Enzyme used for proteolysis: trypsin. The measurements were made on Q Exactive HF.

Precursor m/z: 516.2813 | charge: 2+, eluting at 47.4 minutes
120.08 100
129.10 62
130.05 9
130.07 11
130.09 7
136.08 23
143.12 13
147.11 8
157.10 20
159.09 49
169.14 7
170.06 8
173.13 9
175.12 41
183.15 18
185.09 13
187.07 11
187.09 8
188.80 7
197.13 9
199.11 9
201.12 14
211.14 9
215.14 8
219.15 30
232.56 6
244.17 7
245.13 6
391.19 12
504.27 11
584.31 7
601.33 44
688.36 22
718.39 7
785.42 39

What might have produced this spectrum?
  VFPSPLTDR | 0.99

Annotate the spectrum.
{"120.08": "immonium F", "157.10": "internal PS-CO", "175.12": "y1", "183.15": "internal PL-CO", "185.09": "internal PS", "197.13": "internal LT-H2O", "211.14": "internal PL", "215.14": "internal LT", "219.15": "a2", "245.13": "internal FP", "391.19": "y3", "504.27": "y4", "601.33": "y5", "688.36": "y6", "785.42": "y7"}

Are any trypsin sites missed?
Count: 0.

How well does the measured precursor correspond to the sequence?
+3.2 ppm, based on a calculated m/z of 516.2796.